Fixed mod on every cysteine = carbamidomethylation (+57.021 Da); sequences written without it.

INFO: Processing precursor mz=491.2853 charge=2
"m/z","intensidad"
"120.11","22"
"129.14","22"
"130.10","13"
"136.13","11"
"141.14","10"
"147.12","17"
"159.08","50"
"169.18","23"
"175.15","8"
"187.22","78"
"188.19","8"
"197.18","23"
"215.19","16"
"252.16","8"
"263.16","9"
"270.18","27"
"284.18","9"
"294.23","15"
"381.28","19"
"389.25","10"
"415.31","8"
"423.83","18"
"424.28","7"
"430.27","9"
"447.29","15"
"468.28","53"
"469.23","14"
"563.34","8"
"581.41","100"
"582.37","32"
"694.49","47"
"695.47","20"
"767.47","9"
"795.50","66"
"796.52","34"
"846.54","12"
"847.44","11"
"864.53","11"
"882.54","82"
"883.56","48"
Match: VSTILSSFK (confidence 99%)
Mods: none
Formula: C45H76N10O14
Theoretical neutral mass: 980.5542 Da
Error: +1.8 ppm
Matched intensity: 79%
Cleavages seen: 8 of 8
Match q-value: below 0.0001
Species: Nitrosopumilus maritimus
Stretches of unproven order: none
What each peak is: F immonium 120.11 | y(1)-H2O+ 129.14 | y(1)+ 147.12 | a(2)+ 159.08 | b(2)-H2O+ 169.18 | b(2)+ 187.22 | b(3)-H2O+ 270.18 | y(2)+ 294.23 | y(3)+ 381.28 | y(4)+ 468.28 | y(4)+ M+1 469.23 | y(5)-H2O+ 563.34 | y(5)+ 581.41 | y(5)+ M+1 582.37 | y(6)+ 694.49 | y(6)+ M+1 695.47 | y(7)+ 795.50 | y(7)+ M+1 796.52 | y(8)-H2O+ 864.53 | y(8)+ 882.54 | y(8)+ M+1 883.56

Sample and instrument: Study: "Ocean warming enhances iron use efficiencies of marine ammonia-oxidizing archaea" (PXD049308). This one is from Nitrosopumilus maritimus SCM1. Experimental condition: strain: SCM1; material: whole cells; medium: trace metal clean medium with 1 mM ammonia. Digestion protease: trypsin. MS/MS acquired on Orbitrap Fusion. Fragment m/z values are accurate only to about 0.5.